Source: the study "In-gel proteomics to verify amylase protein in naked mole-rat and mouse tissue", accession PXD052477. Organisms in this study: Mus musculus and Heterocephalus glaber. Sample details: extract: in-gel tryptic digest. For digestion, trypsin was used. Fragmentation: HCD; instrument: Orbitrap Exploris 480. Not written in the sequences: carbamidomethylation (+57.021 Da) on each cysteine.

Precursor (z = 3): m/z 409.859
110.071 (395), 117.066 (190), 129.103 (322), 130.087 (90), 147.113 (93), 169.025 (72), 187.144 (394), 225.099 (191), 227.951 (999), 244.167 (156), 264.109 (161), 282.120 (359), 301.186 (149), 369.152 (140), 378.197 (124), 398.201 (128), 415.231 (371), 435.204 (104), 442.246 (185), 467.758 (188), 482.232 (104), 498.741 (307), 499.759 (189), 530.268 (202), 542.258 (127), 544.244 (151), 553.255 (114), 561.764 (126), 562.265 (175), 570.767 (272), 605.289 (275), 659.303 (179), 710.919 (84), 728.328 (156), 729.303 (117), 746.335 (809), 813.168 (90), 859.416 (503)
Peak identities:
mz,ion
147.113,y1 +K
244.167,y2 +P
301.186,y3 +G
415.231,y4 +N
659.303,y6 +ED
746.335,y7 +S
859.416,y8 +L
498.741,y9++ +H
542.258,y10++ +S
570.767,y11++ +G
369.152,b4
482.232,b5 +L
129.103,y1-H2O
130.087,y1-NH3
398.201,y4-NH3
728.328,y7-H2O
729.303,y7-NH3
561.764,y11-H2O++
117.066,a2
225.099,internal-SH
264.109,internal-GSH-H2O
282.120,internal-GSH
110.071,H immonium
562.265,y11-H2O++ isotope
Best match: SGSHLSEDNGPK (very high)
Mods: none; Chemical formula: C49H78N16O21; Calculated monoisotopic mass: 1226.5527 Da; Share of listed intensity explained: 64%; Taxon: Mus musculus; Measured neutral mass: 1226.555 Da; Residues whose order the peaks leave open: E7-D8